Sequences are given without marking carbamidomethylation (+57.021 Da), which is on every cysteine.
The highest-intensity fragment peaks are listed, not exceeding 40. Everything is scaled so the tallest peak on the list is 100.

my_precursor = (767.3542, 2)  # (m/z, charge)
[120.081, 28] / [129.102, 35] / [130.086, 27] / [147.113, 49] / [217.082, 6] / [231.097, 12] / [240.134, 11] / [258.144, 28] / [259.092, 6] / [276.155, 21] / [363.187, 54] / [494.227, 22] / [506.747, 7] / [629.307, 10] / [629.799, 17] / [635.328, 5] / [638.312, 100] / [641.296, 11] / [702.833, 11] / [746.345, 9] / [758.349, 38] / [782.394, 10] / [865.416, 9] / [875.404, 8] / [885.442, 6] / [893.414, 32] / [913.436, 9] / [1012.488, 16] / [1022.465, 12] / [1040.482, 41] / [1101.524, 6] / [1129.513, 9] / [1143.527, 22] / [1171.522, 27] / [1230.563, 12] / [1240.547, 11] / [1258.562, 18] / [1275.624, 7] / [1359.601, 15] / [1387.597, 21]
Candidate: EEPRSFFFMSEK
Confidence: 99%
Other candidates: -
PTMs: none | Order not fixed by the main ion series: P3-R4, S5-F6
Explained peaks: y1 = 147.113, y2 = 276.155, y3 = 363.187, y4 = 494.227, y5 = 641.296, y8 = 1022.465, y10 = 1275.624, y10++ = 638.312, y11++ = 702.833, b2 = 259.092, b6 = 746.345, b7 = 893.414, b8 = 1040.482, b9 = 1171.522, b10 = 1258.562, b11 = 1387.597, y1-H2O = 129.102, y1-NH3 = 130.086, y2-H2O = 258.144, y10-H2O++ = 629.307, y10-NH3++ = 629.799, b7-H2O = 875.404, b10-H2O = 1240.547, a2 = 231.097, a7 = 865.416, a8 = 1012.488, a9 = 1143.527, a10 = 1230.563, a11 = 1359.601, prec-H2O++ = 758.349, int(SE) = 217.082, int(PRSFF) = 635.328, int(PRSFFF) = 782.394, imm(F) = 120.081

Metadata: Experimental condition: run type: standard. The method of fragmentation was HCD. These are synthetic peptides, not a digest.